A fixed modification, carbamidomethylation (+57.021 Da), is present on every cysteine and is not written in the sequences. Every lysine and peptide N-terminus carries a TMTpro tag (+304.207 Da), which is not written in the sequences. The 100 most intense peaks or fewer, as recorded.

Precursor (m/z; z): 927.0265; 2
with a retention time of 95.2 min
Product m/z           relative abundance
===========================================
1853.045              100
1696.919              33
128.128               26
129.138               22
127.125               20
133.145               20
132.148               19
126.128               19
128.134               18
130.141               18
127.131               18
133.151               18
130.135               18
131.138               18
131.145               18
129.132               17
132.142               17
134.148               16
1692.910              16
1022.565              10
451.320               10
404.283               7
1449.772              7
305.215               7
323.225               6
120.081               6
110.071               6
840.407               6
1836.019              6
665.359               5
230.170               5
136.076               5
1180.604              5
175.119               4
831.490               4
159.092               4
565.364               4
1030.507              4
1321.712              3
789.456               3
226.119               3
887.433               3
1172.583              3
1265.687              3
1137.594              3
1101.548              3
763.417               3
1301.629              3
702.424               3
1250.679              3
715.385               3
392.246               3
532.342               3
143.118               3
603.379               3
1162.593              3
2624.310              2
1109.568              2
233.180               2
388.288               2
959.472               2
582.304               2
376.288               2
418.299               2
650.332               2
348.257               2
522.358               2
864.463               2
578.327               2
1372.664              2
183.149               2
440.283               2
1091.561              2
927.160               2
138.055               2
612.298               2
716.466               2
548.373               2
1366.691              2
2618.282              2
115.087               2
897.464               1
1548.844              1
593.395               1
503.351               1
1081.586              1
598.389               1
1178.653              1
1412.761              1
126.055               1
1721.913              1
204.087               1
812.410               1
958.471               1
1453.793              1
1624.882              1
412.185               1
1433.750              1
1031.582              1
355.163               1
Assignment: VQALDSYSVANLIR
Conf.: high
Calculated monoisotopic mass: 1852.0379 Da | Matched intensity: 68% | Bonds covered: 7 of 13 | Organism: Rattus norvegicus
Peak identities: 175.12 [y1] | 1022.57 [y9] | 1137.59 [y10] | 1250.68 [y11] | 1321.71 [y12] | 1449.77 [y13] | 404.28 [b1] | 532.34 [b2] | 603.38 [b3] | 716.47 [b4] | 831.49 [b5] | 1081.59 [b7] | 376.29 [a1] | 1853.05 [parent] | 136.08 [imm(Y)] | 305.22 [cleaved tag] | 126.13 [reporter ion] | 127.13 [reporter ion] | 127.13 [reporter ion] | 128.13 [reporter ion] | 128.13 [reporter ion] | 129.13 [reporter ion] | 129.14 [reporter ion] | 130.14 [reporter ion] | 130.14 [reporter ion] | 131.14 [reporter ion] | 131.15 [reporter ion] | 132.14 [reporter ion] | 132.15 [reporter ion] | 133.15 [reporter ion] | 133.15 [reporter ion] | 134.15 [reporter ion]

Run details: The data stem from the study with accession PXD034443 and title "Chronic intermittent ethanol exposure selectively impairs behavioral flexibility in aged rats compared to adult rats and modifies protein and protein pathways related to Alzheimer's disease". Sampled organism(s): Rattus norvegicus. Sample details: material: hippocampus; time: young adult (8 weeks old at start); tmt mix: ethanol gavage and water gavage rats; fraction: 9. Proteolysis: trypsin. Tandem mass spectra were obtained on Q Exactive HF.